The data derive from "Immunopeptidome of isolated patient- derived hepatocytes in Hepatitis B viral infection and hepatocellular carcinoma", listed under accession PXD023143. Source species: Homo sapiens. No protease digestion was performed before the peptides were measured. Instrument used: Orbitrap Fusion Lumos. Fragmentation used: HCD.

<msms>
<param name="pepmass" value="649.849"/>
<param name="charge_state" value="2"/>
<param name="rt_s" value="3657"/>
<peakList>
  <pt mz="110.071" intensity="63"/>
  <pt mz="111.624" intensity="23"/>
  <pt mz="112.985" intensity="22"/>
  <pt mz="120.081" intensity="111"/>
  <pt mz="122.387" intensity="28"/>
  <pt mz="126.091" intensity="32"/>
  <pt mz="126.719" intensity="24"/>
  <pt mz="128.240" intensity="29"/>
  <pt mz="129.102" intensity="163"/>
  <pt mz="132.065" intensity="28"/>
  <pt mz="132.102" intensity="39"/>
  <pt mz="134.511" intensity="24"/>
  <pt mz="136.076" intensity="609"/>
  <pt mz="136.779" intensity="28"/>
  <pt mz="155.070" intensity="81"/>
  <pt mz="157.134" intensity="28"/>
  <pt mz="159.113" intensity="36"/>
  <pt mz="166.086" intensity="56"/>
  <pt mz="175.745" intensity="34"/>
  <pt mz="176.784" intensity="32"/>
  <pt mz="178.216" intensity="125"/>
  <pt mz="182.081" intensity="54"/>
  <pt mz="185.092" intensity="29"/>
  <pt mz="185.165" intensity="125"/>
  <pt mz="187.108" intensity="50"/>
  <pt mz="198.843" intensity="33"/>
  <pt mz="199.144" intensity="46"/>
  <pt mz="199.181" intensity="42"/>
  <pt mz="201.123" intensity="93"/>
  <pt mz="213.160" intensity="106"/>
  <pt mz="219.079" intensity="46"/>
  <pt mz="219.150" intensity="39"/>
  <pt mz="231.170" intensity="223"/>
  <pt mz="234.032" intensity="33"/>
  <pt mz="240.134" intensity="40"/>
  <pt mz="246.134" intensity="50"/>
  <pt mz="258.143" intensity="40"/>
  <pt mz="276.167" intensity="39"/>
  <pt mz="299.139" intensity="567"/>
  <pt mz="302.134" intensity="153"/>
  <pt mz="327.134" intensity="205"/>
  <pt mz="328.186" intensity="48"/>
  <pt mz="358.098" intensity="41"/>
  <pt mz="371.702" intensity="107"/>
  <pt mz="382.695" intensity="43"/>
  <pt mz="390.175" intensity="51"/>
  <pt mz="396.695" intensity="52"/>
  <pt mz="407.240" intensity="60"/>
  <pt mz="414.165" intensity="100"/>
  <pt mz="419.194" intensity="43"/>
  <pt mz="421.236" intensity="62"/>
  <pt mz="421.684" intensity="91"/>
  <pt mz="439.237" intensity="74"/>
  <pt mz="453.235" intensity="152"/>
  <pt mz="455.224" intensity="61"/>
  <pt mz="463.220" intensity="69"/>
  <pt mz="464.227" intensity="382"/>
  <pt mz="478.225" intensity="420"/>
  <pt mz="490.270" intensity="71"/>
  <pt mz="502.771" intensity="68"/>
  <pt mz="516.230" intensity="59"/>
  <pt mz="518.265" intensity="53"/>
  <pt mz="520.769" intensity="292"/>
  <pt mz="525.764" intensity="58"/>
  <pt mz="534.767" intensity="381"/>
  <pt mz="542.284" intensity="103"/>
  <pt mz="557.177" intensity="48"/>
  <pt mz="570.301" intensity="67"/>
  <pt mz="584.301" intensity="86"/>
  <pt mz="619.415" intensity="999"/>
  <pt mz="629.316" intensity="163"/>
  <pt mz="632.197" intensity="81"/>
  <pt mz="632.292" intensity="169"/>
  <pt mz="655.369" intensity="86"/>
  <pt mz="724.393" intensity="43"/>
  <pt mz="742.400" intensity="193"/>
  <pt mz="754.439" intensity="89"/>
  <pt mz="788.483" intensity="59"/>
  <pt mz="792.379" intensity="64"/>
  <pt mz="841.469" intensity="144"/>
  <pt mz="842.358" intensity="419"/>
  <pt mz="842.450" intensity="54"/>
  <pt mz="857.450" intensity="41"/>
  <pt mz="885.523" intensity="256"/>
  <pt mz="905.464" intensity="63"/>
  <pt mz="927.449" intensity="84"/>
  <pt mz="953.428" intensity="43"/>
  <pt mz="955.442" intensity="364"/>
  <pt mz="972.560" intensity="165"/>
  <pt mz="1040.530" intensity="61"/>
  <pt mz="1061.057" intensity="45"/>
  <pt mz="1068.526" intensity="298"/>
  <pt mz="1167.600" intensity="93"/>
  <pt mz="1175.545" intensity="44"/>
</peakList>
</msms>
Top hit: YYSPHGHILVL [secure]
Mods: none
Molecular formula: C63H91N15O15
Calculated monoisotopic mass: 1297.6819 Da
Backbone bonds with an ion: 7 of 10
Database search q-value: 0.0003
Protein: Eukaryotic translation initiation factor 2A (EIF2A, Q9BY44)
Protein positions: 321-331
Residues the ladder does not order: H5-H7
Annotated peaks:
- 132.10: y1
- 231.17: y2
- 788.48: y7
- 885.52: y8
- 972.56: y9
- 327.13: b2
- 414.17: b3
- 842.36: b7
- 421.68: b7++
- 955.44: b8
- 478.23: b8++
- 1068.53: b9
- 534.77: b9++
- 1167.60: b10
- 584.30: b10++
- 213.16: y2-H2O
- 525.76: b9-H2O++
- 299.14: a2
- 927.45: a8
- 1040.53: a9
- 185.09: int(SP)
- 542.28: int(PHGHI)
- 655.37: int(PHGHIL)
- 110.07: immonium H
- 136.08: immonium Y